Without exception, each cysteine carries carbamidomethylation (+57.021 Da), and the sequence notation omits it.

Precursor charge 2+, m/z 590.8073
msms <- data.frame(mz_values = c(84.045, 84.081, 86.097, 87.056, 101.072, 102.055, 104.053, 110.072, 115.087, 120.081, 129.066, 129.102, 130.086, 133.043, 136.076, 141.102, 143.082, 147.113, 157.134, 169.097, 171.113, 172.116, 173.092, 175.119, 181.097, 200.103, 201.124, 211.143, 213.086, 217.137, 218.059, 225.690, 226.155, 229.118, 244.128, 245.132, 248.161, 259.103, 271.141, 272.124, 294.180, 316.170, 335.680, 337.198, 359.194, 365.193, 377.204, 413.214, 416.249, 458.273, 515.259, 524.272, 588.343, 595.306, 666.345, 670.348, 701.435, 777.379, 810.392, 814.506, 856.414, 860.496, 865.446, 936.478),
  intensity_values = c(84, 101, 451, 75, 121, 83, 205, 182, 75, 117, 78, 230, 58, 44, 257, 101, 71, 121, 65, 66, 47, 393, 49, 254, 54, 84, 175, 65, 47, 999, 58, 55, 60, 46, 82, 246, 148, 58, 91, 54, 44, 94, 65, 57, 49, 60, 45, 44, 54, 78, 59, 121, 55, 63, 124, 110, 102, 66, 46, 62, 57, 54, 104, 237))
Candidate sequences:
  MIAAQAAFETK 0.99
PTMs: none; Molecular formula: C52H85N13O16S; Theoretical neutral mass: 1179.5958 Da; Precursor mass error: +3.6 ppm; Intensity explained: 57%; Precursor neutral mass: 1179.600 Da; Residues the ladder does not order: M1-I2, A4-Q5
Annotated peaks: 147.11 (y1), 248.16 (y2), 377.20 (y3), 524.27 (y4), 595.31 (y5), 666.35 (y6), 865.45 (y8), 936.48 (y9), 245.13 (b2), 316.17 (b3), 515.26 (b5), 129.10 (y1-H2O), 130.09 (y1-NH3), 359.19 (y3-H2O), 777.38 (y7-NH3), 217.14 (a2), 115.09 (int. AA-CO), 143.08 (int. AA), 200.10 (int. AQ), 271.14 (int. AAQ), 84.05 (imm(E-H2O)), 84.08 (imm(K-NH3)), 86.10 (imm(L/I)), 101.07 (imm(Q)), 102.06 (imm(E)), 104.05 (imm(M)), 120.08 (imm(F))

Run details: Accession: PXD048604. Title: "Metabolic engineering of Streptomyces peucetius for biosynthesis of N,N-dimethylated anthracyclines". The sample material stems from Streptomyces peucetius subsp. caesius. Protease: trypsin. Setup: Q Exactive HF, HCD.